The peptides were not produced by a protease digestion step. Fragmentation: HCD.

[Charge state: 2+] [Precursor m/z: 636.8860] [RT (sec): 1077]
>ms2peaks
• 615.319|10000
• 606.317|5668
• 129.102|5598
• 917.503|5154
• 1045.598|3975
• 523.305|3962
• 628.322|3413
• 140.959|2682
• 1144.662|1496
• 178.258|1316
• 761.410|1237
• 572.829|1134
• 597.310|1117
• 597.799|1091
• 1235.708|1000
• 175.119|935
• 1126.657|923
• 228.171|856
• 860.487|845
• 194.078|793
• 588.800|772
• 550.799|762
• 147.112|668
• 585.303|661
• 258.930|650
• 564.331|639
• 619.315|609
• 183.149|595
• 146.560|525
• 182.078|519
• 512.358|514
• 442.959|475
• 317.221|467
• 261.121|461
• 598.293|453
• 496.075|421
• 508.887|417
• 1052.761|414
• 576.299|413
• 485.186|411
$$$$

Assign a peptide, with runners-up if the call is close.
KVKGVTNQTGLK
Reliability: 99%

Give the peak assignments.
129.102 [y1-18], 917.503 [y9], 1045.598 [y10], 523.305 [y10^2+], 1144.662 [y11], 761.410 [y7], 572.829 [y11^2+], 1126.657 [b11], 228.171 [b2], 860.487 [y8], 147.112 [y1], 564.331 [y11-17^2+], 512.358 [b5], 317.221 [y3]

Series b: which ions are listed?
b2, b5 and b11.

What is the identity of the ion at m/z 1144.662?
At m/z 1144.662 the ion is y11, which denotes the last 11 residues (VKGVTNQTGLK), charge 1+.

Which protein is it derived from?
Probable U3 small nucleolar RNA-associated protein 11 (UTP11, Q9Y3A2), residues 178 to 189.

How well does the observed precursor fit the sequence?
Since the calculated m/z is 636.8853, the error works out to +1.0 ppm.